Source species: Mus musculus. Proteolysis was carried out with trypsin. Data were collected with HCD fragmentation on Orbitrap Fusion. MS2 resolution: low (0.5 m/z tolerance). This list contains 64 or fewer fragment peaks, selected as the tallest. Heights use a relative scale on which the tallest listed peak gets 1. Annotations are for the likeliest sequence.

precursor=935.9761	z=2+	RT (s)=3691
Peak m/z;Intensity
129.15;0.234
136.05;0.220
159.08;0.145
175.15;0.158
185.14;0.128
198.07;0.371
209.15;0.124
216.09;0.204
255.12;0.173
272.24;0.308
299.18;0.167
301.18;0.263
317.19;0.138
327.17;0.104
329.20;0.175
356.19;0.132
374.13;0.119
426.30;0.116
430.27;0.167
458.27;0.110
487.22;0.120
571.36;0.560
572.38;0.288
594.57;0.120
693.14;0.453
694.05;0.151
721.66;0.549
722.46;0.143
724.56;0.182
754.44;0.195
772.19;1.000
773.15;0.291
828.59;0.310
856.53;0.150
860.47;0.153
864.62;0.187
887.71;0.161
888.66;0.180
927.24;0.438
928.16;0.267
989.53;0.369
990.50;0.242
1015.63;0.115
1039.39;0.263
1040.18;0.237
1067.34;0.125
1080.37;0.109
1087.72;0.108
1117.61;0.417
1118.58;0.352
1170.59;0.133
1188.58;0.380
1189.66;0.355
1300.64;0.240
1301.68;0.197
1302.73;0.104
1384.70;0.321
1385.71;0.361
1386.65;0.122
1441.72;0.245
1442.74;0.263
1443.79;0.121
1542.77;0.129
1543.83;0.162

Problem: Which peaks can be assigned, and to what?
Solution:
- 159.08: imm(W)
- 175.15: y1
- 198.07: b3-H2O
- 216.09: b3
- 255.12: y2-NH3
- 272.24: y2
- 301.18: a4
- 329.20: b4
- 430.27: b5
- 458.27: y3
- 487.22: b6
- 571.36: y4
- 693.14: y12(2+)
- 721.66: y13(2+)
- 754.44: b9
- 772.19: y14(2+)
- 828.59: y15(2+)
- 860.47: y7
- 927.24: p-H2O(2+)
- 989.53: y8
- 990.50: y8+i
- 1117.61: y9
- 1118.58: y9+i
- 1170.59: y10-H2O
- 1188.58: y10
- 1189.66: y10+i
- 1300.64: b14
- 1301.68: b14+i
- 1384.70: y12
- 1441.72: y13
- 1442.74: y13+i
- 1542.77: y14

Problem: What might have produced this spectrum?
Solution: GSAITGPVAKECADLWPR [very strong, 99%]

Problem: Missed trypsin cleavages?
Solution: The chain stayed uncut after K10, which makes 1.

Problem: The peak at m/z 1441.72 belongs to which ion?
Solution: m/z 1441.72 is y13: the last 13 residues (GPVAKECADLWPR), charge 1+.